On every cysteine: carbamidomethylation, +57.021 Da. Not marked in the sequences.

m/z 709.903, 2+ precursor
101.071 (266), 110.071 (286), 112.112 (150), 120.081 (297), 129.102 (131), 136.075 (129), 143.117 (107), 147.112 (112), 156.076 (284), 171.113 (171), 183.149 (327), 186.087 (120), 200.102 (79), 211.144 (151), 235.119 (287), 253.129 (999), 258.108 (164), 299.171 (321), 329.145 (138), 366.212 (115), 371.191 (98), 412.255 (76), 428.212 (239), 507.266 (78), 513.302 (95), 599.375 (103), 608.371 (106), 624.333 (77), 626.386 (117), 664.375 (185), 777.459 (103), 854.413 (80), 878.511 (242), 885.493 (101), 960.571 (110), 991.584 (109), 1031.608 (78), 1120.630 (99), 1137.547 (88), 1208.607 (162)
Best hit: VAQEITIGQLIPH, probability 0.99
Modified residues: none; Molecular formula: C64H107N17O19; Theoretical neutral mass: 1417.7929 Da; Bond coverage: 9 of 12
Annotation: 101.07 = imm Q | 110.07 = imm H | 143.12 = a2 | 156.08 = y1 | 171.11 = b2 | 183.15 = int. IP-CO | 186.09 = int. GQ | 200.10 = int. AQ | 211.14 = int. IP | 235.12 = y2-H2O | 253.13 = y2 | 258.11 = int. QE | 299.17 = b3 | 329.15 = int. AQE | 366.21 = y3 | 371.19 = int. QEI | 412.26 = int. IGQL | 428.21 = b4 | 624.33 = b6-H2O | 664.38 = y6 | 777.46 = y7 | 878.51 = y8 | 991.58 = y9 | 1120.63 = y10

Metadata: Derived from Homo sapiens. Experimental condition: fraction: 02. Which fragmentation method? HCD.